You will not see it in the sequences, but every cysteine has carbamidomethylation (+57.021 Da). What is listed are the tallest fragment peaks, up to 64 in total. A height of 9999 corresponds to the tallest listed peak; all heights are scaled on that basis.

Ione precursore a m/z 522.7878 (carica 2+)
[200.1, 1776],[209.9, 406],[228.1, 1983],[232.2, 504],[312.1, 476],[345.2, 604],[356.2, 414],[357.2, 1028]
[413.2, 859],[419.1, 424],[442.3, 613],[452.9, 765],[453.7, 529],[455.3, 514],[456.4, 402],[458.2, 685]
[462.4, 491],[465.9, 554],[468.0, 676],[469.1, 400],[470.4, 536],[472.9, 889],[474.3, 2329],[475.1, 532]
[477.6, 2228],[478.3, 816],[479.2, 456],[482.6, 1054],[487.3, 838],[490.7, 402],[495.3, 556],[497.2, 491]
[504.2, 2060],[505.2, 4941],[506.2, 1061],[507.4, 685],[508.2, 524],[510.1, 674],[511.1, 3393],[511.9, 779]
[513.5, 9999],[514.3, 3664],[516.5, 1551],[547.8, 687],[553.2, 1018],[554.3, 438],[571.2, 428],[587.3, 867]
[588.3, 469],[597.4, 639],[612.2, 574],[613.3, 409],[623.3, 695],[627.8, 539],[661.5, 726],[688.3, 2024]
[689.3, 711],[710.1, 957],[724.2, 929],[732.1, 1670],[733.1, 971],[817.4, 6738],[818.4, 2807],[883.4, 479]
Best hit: NIETIELGR
Estimated confidence: high, 99%
Mods: none | Formula: C44H77N13O16 | Monoisotopic mass: 1043.5611 Da | Backbone bonds with an ion: 6 of 8 | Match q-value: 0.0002 | Taxon: Chlamydomonas reinhardtii | Stretches of unproven order: N1-I2, G8-R9
Explained peaks: 200.1 is a2 | 228.1 is b2 | 232.2 is y2 | 345.2 is y3 | 357.2 is b3 | 458.2 is b4 | 474.3 is y4 | 513.5 is p-H2O++ | 553.2 is b5-H2O | 571.2 is b5 | 587.3 is y5 | 688.3 is y6 | 689.3 is y6 M+1 | 817.4 is y7 | 818.4 is y7 M+1

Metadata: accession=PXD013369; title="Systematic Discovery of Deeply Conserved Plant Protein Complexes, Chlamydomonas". Sample species: Chlamydomonas reinhardtii. Sample conditions: run type: fraction series; strain: UTEX 2337 (cell wall-less); material: whole cells; extract: nuclear extract (CelLytic PN kit); method: size exclusion fractionation (BioSep-SEC-s4000), Orbitrap Fusion; fraction: 14. Enzyme used for proteolysis: trypsin. Low-resolution MS/MS; allow 0.5 m/z on fragment masses.